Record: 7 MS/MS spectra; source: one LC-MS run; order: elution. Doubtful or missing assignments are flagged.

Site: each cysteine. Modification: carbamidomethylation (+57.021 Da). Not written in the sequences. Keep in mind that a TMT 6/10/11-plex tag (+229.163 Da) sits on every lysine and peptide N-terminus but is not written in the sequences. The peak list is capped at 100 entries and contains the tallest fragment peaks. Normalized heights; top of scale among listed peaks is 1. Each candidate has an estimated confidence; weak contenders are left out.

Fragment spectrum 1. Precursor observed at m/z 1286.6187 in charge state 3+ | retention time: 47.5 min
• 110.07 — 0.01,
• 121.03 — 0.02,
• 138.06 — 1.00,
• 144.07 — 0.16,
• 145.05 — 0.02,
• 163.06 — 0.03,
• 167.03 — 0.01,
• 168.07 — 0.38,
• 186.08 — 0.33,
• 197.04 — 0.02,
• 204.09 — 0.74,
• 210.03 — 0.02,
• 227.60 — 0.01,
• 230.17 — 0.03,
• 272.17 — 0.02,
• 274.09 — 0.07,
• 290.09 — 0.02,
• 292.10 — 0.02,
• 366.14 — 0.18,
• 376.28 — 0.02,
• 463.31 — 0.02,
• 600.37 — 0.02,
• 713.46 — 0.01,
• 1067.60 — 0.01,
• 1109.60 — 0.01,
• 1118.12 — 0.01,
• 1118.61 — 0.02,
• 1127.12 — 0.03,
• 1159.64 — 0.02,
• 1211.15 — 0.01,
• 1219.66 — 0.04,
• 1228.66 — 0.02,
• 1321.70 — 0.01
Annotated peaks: y1 +K = 376.28 | y2 +S = 463.31 | y3 +H = 600.37 | y4 +I = 713.46 | HexNAc fragment oxonium = 138.06 | HexNAc fragment oxonium = 144.07 | HexNAc-2H2O oxonium = 168.07 | HexNAc-H2O oxonium = 186.08 | HexNAc oxonium = 204.09 | HexHexNAc oxonium = 366.14 | Y0++ = 1118.12 | Y1++ = 1219.66 | Imm-H = 110.07 | whole tag = 230.17 | Y0++ iso1 = 1118.61
Putative peptide: FTCNQTTDVIIIHSK carrying about 1623 Da of N-glycan of unsettled composition [0.90]

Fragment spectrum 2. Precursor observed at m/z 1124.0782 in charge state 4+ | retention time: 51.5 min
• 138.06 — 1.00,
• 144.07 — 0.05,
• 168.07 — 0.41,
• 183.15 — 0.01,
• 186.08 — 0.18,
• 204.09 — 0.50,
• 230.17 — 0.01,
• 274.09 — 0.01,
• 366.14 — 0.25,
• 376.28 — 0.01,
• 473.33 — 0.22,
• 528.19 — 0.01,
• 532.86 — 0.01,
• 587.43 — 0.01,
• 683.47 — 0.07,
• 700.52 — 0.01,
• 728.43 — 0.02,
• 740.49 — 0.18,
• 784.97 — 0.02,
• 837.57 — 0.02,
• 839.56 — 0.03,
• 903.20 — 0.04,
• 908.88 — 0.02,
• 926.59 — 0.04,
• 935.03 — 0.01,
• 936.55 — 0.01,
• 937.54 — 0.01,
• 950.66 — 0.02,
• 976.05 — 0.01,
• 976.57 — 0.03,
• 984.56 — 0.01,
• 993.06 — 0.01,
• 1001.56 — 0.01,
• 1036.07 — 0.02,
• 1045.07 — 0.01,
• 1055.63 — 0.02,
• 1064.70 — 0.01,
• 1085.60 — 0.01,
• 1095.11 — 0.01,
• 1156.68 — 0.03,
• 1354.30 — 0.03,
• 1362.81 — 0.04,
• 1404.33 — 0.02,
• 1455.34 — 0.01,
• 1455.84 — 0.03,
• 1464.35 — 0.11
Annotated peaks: y1 +K = 376.28 | y2 +P = 473.33 | y4 +PL = 683.47 | y5 +G = 740.49 | y6 +V = 839.56 | y7 +S = 926.59 | y8 +E = 1055.63 | y9 +T = 1156.68 | b1 +K = 587.43 | b2 +L = 700.52 | b3 +H = 837.57 | b4 +I = 950.66 | b5 +N = 1064.70 | b5++ = 532.86 | b8 +YNN = 1455.84 | b8++ = 728.43 | b9++ +L = 784.97 | b13++ = 993.06 | b12-NH3++ = 935.03 | b13-NH3++ = 984.56 | HexNAc fragment oxonium = 138.06 | HexNAc fragment oxonium = 144.07 | HexNAc-2H2O oxonium = 168.07 | HexNAc-H2O oxonium = 186.08 | HexNAc oxonium = 204.09 | HexHexNAc oxonium = 366.14 | Hex2HexNAc oxonium = 528.19 | Y0+++ = 908.88 | Y1+++ = 976.57 | Y0++ = 1362.81 | Y1++ = 1464.35 | whole tag = 230.17
Putative peptide: KLHINYNNLTESVGPLPK carrying about 1769 Da of N-glycan of unsettled composition [0.90]

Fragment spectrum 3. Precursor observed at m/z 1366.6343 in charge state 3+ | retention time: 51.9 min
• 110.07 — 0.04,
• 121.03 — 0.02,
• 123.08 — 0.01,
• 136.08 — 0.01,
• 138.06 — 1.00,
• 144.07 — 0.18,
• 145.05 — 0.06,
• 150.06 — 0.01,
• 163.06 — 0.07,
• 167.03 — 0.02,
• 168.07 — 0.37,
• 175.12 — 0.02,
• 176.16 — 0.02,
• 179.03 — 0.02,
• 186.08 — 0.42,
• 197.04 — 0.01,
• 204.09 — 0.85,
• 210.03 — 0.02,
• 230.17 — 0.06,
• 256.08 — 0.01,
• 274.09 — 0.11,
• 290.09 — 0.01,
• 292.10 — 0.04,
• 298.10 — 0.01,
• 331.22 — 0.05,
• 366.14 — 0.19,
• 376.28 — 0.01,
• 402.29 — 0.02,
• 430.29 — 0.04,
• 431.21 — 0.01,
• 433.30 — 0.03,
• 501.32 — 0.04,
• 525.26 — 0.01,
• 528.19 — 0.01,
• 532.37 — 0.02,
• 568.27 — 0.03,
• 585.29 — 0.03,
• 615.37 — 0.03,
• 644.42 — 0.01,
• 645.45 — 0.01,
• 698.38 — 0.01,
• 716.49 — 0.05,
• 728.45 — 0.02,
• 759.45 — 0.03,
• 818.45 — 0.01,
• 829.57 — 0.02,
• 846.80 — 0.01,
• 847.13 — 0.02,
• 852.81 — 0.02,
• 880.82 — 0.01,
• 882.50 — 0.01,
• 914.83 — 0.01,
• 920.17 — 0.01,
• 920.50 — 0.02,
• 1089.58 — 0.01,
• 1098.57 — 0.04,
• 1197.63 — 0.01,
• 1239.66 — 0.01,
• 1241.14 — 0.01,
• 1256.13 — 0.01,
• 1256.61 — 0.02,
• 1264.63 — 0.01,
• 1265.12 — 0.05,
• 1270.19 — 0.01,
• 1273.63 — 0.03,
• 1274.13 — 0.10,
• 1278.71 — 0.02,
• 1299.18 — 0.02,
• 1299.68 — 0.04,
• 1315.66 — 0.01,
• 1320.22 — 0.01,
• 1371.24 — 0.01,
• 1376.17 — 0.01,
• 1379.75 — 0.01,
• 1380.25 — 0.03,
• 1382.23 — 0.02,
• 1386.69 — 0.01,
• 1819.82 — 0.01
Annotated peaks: nothing assigned
Putative peptide: none found

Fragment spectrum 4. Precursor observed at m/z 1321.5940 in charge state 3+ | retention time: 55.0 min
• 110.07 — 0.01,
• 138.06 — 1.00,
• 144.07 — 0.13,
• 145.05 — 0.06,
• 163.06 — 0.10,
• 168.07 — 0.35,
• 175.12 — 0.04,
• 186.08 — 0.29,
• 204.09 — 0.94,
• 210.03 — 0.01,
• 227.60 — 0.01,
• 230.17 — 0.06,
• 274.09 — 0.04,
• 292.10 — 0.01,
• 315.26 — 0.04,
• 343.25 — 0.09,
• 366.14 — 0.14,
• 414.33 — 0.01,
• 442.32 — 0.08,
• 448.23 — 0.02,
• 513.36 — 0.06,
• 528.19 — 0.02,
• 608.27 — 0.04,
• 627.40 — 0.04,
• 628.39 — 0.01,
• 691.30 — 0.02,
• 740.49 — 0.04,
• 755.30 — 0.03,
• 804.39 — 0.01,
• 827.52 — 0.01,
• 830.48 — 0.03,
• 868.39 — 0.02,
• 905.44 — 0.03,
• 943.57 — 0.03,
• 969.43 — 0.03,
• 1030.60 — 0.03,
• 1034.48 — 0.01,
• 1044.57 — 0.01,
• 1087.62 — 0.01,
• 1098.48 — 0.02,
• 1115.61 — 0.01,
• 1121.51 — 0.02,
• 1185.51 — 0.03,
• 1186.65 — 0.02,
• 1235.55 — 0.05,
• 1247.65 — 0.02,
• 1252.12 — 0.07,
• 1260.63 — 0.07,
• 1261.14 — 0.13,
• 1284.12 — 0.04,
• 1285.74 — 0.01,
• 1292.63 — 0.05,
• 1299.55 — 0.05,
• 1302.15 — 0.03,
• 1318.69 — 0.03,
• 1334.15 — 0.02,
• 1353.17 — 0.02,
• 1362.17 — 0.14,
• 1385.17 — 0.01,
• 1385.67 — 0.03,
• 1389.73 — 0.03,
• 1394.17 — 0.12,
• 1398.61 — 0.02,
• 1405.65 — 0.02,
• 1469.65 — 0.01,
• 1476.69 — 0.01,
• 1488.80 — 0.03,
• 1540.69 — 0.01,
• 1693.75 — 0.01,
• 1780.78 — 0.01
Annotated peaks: y1 +R = 175.12 | y3 +CL = 448.23 | y4 +C = 608.27 | y5 +M(+15.99) = 755.30 | y6 +L = 868.39 | y7 +T = 969.43 | y8 +E = 1098.48 | y9 +S = 1185.51 | y10 +N = 1299.55 | y11 +V = 1398.61 | y12 +A = 1469.65 | y13 +A = 1540.69 | y20++ = 1121.51 | b1 +I = 343.25 | b2 +V = 442.32 | b3 +A = 513.36 | b4 +N = 627.40 | b5 +L = 740.49 | b6 +S = 827.52 | b8 +GC = 1044.57 | b9 +A = 1115.61 | b10 +A = 1186.65 | y6-CH4SO = 804.39 | y7-CH4SO = 905.44 | y8-CH4SO = 1034.48 | y10-CH4SO = 1235.55 | y11-NH3++ = 691.30 | y12-CH4SO = 1405.65 | y13-CH4SO = 1476.69 | y15-CH4SO = 1693.75 | y16-CH4SO = 1780.78 | a1 = 315.26 | a2 = 414.33 | a9 = 1087.62 | HexNAc fragment oxonium = 138.06 | HexNAc fragment oxonium = 144.07 | HexNAc-2H2O oxonium = 168.07 | HexNAc-H2O oxonium = 186.08 | HexNAc oxonium = 204.09 | HexHexNAc oxonium = 366.14 | Hex2HexNAc oxonium = 528.19 | Y0++ = 1292.63 | Y1++ = 1394.17 | whole tag = 230.17
Putative peptide: IVANLSGCAAVNSETLM(+15.99)CCLR carrying about 1379 Da of N-glycan of unsettled composition [0.90]

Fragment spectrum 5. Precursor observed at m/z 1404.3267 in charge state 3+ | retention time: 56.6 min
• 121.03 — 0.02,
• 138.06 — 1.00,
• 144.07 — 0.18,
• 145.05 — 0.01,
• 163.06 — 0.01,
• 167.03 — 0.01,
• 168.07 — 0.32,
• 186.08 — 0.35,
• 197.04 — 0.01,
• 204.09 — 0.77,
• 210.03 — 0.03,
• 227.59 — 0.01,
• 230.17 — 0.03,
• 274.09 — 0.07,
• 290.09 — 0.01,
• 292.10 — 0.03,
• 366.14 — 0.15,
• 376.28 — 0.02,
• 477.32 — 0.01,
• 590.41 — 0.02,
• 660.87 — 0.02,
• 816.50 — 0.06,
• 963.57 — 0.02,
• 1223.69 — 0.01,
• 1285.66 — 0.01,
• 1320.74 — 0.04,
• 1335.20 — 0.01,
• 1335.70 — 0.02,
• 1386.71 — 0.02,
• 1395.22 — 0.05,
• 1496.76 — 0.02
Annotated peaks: y1 +K = 376.28 | y2 +T = 477.32 | y3 +L = 590.41 | y5 +PE = 816.50 | y6 +F = 963.57 | y8 +PY = 1223.69 | y9 +P = 1320.74 | y9++ = 660.87 | HexNAc fragment oxonium = 138.06 | HexNAc fragment oxonium = 144.07 | HexNAc-2H2O oxonium = 168.07 | HexNAc-H2O oxonium = 186.08 | HexNAc oxonium = 204.09 | HexHexNAc oxonium = 366.14 | Y1++ = 1395.22 | Y2++ = 1496.76 | whole tag = 230.17
Putative peptide: CRNDTLNYPPYFPELTK with an N-glycan of about 1623 Da, composition not settled, taking the precursor as the M+2 isotope peak [0.90]

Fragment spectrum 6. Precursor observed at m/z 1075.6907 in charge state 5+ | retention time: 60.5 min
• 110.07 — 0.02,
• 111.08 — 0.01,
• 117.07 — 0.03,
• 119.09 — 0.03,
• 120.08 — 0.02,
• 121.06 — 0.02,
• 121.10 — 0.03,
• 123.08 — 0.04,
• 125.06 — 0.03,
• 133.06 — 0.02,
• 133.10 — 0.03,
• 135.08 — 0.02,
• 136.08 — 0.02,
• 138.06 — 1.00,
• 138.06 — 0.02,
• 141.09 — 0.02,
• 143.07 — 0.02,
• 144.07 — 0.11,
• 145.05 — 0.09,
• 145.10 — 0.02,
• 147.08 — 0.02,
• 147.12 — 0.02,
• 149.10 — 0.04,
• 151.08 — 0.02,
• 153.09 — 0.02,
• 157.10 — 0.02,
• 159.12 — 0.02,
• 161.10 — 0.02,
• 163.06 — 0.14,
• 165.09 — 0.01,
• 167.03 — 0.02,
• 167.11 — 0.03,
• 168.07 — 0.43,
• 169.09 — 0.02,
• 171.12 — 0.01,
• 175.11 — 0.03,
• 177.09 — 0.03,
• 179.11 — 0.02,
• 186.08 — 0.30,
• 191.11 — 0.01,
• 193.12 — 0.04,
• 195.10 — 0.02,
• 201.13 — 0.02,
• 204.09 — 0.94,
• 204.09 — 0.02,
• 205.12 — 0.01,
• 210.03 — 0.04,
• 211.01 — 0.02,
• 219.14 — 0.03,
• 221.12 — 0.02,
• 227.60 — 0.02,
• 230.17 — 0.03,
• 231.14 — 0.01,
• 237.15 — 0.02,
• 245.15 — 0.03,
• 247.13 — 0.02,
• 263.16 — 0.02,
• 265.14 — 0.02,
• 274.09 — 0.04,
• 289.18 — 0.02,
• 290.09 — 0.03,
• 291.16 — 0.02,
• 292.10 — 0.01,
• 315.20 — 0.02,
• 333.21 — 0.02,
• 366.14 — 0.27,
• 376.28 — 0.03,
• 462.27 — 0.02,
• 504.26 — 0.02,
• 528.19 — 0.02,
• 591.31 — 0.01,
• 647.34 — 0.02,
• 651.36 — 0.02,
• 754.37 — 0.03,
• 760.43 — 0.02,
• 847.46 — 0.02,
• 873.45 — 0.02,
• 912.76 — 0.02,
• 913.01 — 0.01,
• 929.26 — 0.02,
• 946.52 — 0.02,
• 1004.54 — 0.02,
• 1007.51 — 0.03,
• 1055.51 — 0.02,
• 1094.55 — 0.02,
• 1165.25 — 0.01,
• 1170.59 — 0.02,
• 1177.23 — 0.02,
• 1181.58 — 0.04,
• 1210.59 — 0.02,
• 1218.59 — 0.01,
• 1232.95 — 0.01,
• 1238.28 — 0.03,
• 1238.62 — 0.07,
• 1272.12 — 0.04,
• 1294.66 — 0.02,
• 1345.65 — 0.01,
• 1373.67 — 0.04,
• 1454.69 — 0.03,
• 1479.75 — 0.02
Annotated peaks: y4 = 462.27 | y5 +E = 591.31 | y6 +Y = 754.37 | y9 +PGV = 1007.51 | y9++ = 504.26 | y10 +S = 1094.55 | y11 +S = 1181.58 | y12 +I = 1294.66 | y14 +NA = 1479.75 | y23++ = 1218.59 | b4 = 647.34 | b5 +I = 760.43 | b6 +S = 847.46 | b7 +V = 946.52 | HexNAc fragment oxonium = 138.06 | HexNAc fragment oxonium = 144.07 | HexNAc-2H2O oxonium = 168.07 | HexNAc-H2O oxonium = 186.08 | HexNAc oxonium = 204.09 | HexHexNAc oxonium = 366.14 | Hex2HexNAc oxonium = 528.19 | Y0+++ = 1170.59 | Y1+++ = 1238.28 | Imm-H = 110.07 | Imm-F = 120.08 | Imm-Y = 136.08 | whole tag = 230.17 | Y1+++ iso1 = 1238.62
Putative peptide: GLCSISVGANLTTFDGAHNAISSPGVYELSSR, glycosylated (about 1865 Da of glycan, composition uncertain) [0.90]

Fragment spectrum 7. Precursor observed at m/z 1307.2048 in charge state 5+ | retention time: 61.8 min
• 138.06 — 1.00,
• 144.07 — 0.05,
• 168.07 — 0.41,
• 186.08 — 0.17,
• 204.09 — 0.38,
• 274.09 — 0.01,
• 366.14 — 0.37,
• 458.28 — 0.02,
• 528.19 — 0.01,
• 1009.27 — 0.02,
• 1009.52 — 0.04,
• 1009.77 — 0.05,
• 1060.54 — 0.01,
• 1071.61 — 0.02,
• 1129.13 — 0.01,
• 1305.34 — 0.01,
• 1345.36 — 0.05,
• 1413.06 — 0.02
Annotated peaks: nothing assigned
Putative peptide: no confident match

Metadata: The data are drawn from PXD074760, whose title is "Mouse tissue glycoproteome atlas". Biological source: Mus musculus. This study builds a tissue-resolved N-glycoproteome and proteome atlas of adult male and female C57BL/6N mice across 19 tissues to find sex-linked glycosylation differences. For each tissue, digests from five male and five female mice plus a pooled reference were TMT11plex-labelled, then analysed as HILIC-enriched glycopeptide and unenriched peptide fractions. Sample details: strain: C57BL/6N; material: small intestine; extract: glycopeptide enriched (ZIC-HILIC); sex: 5 male and 5 female mice plus pooled reference in one TMT set. Proteolytic enzyme: trypsin. Acquisition details: instrument Orbitrap Exploris 240, fragmentation HCD.